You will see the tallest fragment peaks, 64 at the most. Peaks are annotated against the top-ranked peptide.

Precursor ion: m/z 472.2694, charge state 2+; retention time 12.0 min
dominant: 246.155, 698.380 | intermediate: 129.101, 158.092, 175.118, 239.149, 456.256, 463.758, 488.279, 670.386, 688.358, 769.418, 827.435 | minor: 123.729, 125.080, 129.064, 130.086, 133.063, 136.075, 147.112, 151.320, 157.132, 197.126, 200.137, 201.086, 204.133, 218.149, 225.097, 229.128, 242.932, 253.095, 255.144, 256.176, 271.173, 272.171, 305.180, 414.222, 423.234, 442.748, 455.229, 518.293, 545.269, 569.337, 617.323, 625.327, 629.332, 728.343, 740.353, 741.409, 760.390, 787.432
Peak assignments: 175.118: y1, 246.155: y2, 488.279: y4, 617.323: y5, 688.358: y6, 256.176: b2, 456.256: b4, 569.337: b5, 698.380: b6, 769.418: b7, 158.092: y1-17, 229.128: y2-17, 827.435: y7-17, 414.222: y7-17^2+, 239.149: b2-17, 670.386: a6, 463.758: precursor-17^2+, 201.086: int(AE)
Best candidate: VRAELEAR (firm, 99%)
Chemical formula: C39H70N14O13
Calculated monoisotopic mass: 942.5247 Da
Mass error: -0.5 ppm
Share of listed intensity explained: 73%
Bond coverage: 6 of 7
Source protein: GYF domain-containing protein gyf-1 (gyf-1, Q09237)
Taxon: Caenorhabditis elegans

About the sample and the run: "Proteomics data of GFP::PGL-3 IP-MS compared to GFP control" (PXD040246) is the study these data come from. Taxon: Caenorhabditis elegans. Experimental condition: material: embryos; treatment: heat stress (26 °C); extract: GFP-Trap immunoprecipitation. For digestion, trypsin was used. Spectra from Orbitrap Exploris 480, fragmentation method HCD.